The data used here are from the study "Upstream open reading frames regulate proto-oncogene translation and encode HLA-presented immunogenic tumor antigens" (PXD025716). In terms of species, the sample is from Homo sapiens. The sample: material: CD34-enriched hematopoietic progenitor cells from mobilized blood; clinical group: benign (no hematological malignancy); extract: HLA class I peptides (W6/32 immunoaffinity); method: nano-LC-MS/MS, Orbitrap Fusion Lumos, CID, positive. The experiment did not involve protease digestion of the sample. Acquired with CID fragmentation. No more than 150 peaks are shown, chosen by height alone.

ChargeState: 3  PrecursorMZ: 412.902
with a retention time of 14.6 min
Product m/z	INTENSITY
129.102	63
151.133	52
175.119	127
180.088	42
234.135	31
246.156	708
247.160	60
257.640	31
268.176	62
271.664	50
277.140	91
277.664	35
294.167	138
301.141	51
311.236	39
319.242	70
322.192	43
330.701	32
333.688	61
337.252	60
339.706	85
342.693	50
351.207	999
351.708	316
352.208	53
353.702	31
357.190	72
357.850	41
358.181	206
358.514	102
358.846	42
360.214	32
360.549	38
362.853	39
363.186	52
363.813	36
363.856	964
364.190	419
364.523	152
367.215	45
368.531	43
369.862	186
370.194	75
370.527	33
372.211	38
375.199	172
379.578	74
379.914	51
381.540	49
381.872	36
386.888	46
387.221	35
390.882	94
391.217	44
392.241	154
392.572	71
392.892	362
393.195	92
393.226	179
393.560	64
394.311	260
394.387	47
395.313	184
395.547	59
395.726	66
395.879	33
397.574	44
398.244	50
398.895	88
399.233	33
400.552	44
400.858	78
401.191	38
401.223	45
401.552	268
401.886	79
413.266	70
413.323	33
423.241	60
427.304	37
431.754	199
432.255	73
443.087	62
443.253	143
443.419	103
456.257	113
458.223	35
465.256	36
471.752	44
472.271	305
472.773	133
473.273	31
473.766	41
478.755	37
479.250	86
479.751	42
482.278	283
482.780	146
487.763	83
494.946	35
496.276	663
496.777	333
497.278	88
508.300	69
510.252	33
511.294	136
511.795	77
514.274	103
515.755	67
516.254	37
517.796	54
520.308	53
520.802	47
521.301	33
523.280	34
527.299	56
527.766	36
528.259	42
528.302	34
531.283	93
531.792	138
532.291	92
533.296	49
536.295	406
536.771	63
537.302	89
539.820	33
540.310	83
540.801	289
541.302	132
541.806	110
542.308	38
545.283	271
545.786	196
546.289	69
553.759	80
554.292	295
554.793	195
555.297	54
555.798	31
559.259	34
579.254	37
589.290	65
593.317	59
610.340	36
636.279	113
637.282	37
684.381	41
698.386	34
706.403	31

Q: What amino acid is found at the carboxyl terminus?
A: The residue is arginine (R).

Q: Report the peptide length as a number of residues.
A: A total of 10 residues.

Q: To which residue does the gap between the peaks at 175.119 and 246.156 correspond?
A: The difference is 71.037, which corresponds to alanine (A), residue mass 71.037.

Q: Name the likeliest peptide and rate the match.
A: HRLEGLREAR
ID confidence: very strong, 99%

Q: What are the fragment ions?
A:
175.119: y1
246.156: y2
375.199: y3
351.207: y6(2+)
472.271: y8(2+)
367.215: y9(3+)
294.167: b2
536.295: b4
593.317: b5
706.403: b6
353.702: b6(2+)
431.754: b7(2+)
496.276: b8(2+)
531.792: b9(2+)
357.190: y3-H2O
514.274: y4-NH3
257.640: y4-NH3(2+)
684.381: y6-NH3
342.693: y6-NH3(2+)
277.140: b2-NH3
423.241: b7-NH3(2+)
487.763: b8-NH3(2+)
523.280: b9-NH3(2+)
508.300: a4
399.233: int RLE
456.257: int RLEG
247.160: y2 13C
351.708: y6(2+) 13C
352.208: y6(2+) 13C2
432.255: b7(2+) 13C
472.773: y8(2+) 13C
473.273: y8(2+) 13C2
496.777: b8(2+) 13C
497.278: b8(2+) 13C2
532.291: b9(2+) 13C
537.302: b4 13C